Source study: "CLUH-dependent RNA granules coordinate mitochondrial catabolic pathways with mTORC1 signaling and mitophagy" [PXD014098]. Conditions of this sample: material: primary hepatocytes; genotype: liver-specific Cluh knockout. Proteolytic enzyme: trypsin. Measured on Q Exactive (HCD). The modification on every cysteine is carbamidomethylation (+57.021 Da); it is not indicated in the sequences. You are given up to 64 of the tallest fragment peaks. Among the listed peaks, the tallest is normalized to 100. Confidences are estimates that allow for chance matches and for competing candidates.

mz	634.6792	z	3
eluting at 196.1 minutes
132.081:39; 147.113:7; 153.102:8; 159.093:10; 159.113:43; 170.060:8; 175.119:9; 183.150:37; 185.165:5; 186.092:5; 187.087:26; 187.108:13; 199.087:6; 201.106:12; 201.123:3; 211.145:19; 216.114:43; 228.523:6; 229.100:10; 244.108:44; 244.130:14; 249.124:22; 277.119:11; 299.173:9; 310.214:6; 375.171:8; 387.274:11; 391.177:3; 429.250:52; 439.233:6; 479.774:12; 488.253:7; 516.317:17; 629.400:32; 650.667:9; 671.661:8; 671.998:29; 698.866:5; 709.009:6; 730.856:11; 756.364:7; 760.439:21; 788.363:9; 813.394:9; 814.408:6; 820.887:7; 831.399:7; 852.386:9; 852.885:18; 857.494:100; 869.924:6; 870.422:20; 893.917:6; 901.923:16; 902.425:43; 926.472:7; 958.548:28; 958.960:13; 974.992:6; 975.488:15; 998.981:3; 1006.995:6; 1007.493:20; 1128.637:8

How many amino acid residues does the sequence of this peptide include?
19 residues in total.

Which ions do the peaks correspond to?
y(1) 175.119, y(3) 387.274, y(4) 516.317, y(5) 629.400, y(6) 760.439, y(7) 857.494, y(7)++ 429.250, y(8) 958.548, y(8)++ 479.774, y(10) 1128.637, b(2) 187.108, b(3) 244.130, b(4) 375.171, b(5) 488.253, b(10) 831.399, b(9)-H2O 756.364, b(10)-H2O 813.394, b(11)-H2O 926.472, a(2) 159.113, int. IAGG 299.173

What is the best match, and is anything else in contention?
{"SVGMIAGGTGITPMLQ(+0.98)VIR": "high"}

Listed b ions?
b2, b3, b4, b5 and b10.

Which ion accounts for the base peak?
Peak m/z 857.494 -> y(7): the last 7 residues (PMLQVIR), charge 1+.

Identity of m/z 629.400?
m/z 629.400 is assigned as y(5), that is, the last 5 residues (LQVIR), charge 1+.